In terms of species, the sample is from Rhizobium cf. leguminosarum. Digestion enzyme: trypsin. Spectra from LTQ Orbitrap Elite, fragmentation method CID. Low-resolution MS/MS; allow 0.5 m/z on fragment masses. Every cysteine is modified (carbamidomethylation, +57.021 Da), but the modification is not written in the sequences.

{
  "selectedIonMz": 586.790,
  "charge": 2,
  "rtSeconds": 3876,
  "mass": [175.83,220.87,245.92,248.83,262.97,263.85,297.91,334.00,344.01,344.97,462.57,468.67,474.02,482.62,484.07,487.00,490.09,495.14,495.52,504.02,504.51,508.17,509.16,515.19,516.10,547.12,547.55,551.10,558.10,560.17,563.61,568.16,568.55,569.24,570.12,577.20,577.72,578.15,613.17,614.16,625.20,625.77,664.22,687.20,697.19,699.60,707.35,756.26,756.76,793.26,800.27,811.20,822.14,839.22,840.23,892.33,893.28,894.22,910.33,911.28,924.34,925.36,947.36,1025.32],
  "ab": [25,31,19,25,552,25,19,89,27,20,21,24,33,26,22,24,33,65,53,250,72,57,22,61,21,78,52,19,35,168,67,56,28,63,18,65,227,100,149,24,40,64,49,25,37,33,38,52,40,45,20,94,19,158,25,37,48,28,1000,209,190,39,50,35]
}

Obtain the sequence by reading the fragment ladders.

Precursor record: m/z 586.790 | charge 2+ | neutral mass 1171.565 Da.

Reading the y ions from the C-terminus, with water plus a proton (19.018) as the start:
y2 262.97: +243.95 = possibly D + E, or F + P, or L/I + M, or M(+15.99) + P (order not shown)
y3 334.00: +71.03 = A
y5 560.17: +226.17 = possibly E + P, or L/I + L/I (order not shown)
y6 697.19: +137.02 = H
y7 811.20: +114.01 = N
y8 924.34: +113.14 = L/I
y9 1025.32: +100.98 = T
Last y ion to MH+: 147.25 = F

b ladder, starting at 1.007 for a proton, read from the N-terminus:
b 613.17: +612.16 = a gap that this step does not resolve
b 839.22: +226.05 = possibly E + P, or L/I + L/I (order not shown)
b 910.33: +71.11 = A
Last b -> MH+ - H2O (whole peptide): 244.23 = possibly D + E, or F + P, or L/I + M, or M(+15.99) + P (order not shown)

Putting the steps together: FTLNH(226.05 Da)A(243.95 Da). This is not a full sequence. L stands for leucine or isoleucine, which have the same mass.

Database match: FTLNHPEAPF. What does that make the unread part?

226.05: PE, 226.095 by calculation
243.95: PF, 244.121 by calculation
Whole peptide: calculated 1171.566 Da, measured 1171.565.

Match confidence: high, 99%
Fragment ions:
b8 910.33
y2 262.97
b9++ or y9-H2O++ 504.02
precursor-H2O++ 577.72
b8 13C 911.28
y8 924.34
y5 560.17
b7 839.22
b5 613.17
y7 811.20
y3 334.00
b8-NH3 893.28
y7-H2O 793.26
y8 13C 925.36
y6 697.19
b8-H2O 892.33
y9 1025.32
b8-NH3 13C 894.22
b3-H2O 344.01
b7 13C 840.23
b5 13C 614.16
y8++ 462.57